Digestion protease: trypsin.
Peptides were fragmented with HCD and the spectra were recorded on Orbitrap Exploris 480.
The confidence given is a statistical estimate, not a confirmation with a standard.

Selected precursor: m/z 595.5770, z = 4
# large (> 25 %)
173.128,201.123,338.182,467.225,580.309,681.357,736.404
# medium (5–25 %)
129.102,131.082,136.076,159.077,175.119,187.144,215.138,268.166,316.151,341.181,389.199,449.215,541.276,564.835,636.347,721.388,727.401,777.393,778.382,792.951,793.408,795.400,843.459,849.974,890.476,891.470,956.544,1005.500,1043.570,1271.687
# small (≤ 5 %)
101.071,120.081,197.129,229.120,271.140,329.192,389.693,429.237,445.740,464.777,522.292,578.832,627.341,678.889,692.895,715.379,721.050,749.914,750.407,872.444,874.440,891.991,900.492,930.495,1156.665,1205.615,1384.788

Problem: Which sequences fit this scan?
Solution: TVSAEGKKEILSLDLNTLEYR (high)

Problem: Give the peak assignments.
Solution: 131.082: internal SA-CO, 136.076: Imm-Y, 159.077: internal SA, 173.128: a2, 175.119: y1, 187.144: internal TL-CO, 197.129: internal TL-H2O, 201.123: b2, 215.138: internal TL, 229.120: internal LD, 316.151: internal SLD, 338.182: y2, 341.181: y5++, 389.199: y6-H2O++, 389.693: y6-NH3++, 429.237: internal LSLD, 445.740: y7-H2O++, 449.215: y3-H2O, 467.225: y3, 522.292: b10++, 578.832: b11++, 580.309: y4, 678.889: b13++, 681.357: y5, 727.401: b14-H2O++, 736.404: b14++, 777.393: y6-H2O, 792.951: b15++, 795.400: y6, 849.974: b16++, 890.476: y7-H2O, 900.492: b17++, 930.495: b9, 1005.500: y8-H2O, 1043.570: b10, 1156.665: b11, 1205.615: y10-H2O

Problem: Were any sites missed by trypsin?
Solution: The number of missed sites is 2: after K7 and K8.

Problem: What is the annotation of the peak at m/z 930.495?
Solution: Assignment for m/z 930.495: b9, i.e. the first 9 residues (TVSAEGKKE), charge 1+.